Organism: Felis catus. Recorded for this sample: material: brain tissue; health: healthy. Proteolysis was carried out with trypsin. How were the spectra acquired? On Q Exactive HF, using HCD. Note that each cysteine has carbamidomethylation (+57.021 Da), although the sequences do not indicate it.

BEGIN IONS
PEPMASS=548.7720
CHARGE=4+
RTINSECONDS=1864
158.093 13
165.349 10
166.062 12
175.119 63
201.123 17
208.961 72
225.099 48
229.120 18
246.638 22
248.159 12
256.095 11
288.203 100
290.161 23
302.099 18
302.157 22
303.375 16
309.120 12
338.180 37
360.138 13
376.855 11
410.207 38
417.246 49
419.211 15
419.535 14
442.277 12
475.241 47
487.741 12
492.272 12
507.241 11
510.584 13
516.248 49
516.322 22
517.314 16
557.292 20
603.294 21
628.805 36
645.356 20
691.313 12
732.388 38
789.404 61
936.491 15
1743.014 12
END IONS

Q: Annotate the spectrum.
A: 158.09 y1-NH3+, 175.12 y1+, 201.12 internal SL, 225.10 b2+, 229.12 b4-H2O++, 288.20 y2+, 302.16 b5++, 338.18 b3+, 376.86 b10+++, 410.21 b7-H2O++, 417.25 y3+, 419.21 b7++, 419.54 b11+++, 475.24 b4+, 487.74 b8++, 507.24 b9-H2O++, 516.25 b9++, 516.32 y4+, 603.29 b5+, 628.81 b11++, 645.36 y5+, 732.39 y6+, 789.40 y7+, 936.49 y8+

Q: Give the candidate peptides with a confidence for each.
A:
- HSLHQPHHGPQFGSEVELR	0.99